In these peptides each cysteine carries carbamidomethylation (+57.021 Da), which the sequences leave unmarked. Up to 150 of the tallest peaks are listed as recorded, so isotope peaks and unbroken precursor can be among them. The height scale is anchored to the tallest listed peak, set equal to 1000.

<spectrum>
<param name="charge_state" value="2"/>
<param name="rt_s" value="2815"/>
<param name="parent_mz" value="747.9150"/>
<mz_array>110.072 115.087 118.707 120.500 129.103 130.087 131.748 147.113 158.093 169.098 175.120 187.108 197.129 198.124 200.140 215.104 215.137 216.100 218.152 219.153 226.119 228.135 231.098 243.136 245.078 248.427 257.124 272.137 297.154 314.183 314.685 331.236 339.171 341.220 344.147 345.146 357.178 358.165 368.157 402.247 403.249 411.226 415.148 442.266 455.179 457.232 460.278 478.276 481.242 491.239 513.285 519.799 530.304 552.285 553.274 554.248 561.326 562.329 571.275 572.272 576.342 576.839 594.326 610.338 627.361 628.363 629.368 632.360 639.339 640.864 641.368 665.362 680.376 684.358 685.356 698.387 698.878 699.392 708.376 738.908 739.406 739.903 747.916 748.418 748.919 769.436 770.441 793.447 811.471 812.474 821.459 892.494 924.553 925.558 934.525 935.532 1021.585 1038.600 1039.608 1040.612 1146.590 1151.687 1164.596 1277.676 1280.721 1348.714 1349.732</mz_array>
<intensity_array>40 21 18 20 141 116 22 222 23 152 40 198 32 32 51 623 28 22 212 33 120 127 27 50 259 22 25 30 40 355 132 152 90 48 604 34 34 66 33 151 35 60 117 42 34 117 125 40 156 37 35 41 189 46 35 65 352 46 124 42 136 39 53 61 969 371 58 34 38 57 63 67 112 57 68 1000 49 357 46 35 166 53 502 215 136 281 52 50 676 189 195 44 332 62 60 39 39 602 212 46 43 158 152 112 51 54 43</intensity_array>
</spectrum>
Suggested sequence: VDELNLLHTELAK, 99%
Modified residues: none
Molecular formula: C66H111N17O22
Calculated monoisotopic mass: 1493.8090 Da
Intensity explained: 68%
Species: Homo sapiens
Precursor neutral mass: 1493.815 Da
Explained peaks: 110.07 (H immonium); 129.10 (y1-H2O); 130.09 (y1-NH3); 147.11 (y1); 187.11 (a2); 200.14 (y2-H2O); 215.10 (b2); 218.15 (y2); 219.15 (y2+i); 228.14 (int LN); 231.10 (int TE); 243.14 (int EL); 245.08 (int DE); 331.24 (y3); 341.22 (int LNL); 344.15 (b3); 357.18 (int ELN); 358.17 (int DEL); 368.16 (int HTE); 442.27 (y4-H2O); 457.23 (b4); 460.28 (y4); 478.28 (int NLLH); 481.24 (int LHTE); 519.80 (y9²⁺); 554.25 (b5-NH3); 561.33 (y5); 562.33 (y5+i); 571.28 (b5); 576.34 (y10²⁺); 576.84 (y10²⁺+i); 632.36 (y11-NH3²⁺); 639.34 (b11²⁺); 640.86 (y11²⁺); 641.37 (y11²⁺+i); 680.38 (y6-H2O); 684.36 (b6); 698.39 (y6); 699.39 (y6+i); 738.91 (p-H2O²⁺); 739.41 (p-NH3²⁺); 739.90 (p-NH3²⁺+i); 747.92 (p²⁺); 748.42 (p²⁺+i); 748.92 (p²⁺+2i); 811.47 (y7); 812.47 (y7+i); 924.55 (y8); 925.56 (y8+i); 1021.59 (y9-NH3); 1038.60 (y9); 1039.61 (y9+i); 1040.61 (y9+2i); 1146.59 (b10-H2O); 1151.69 (y10); 1164.60 (b10); 1277.68 (b11); 1280.72 (y11); 1348.71 (b12)

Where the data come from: This one is from Homo sapiens. The spectra were recorded with HCD fragmentation.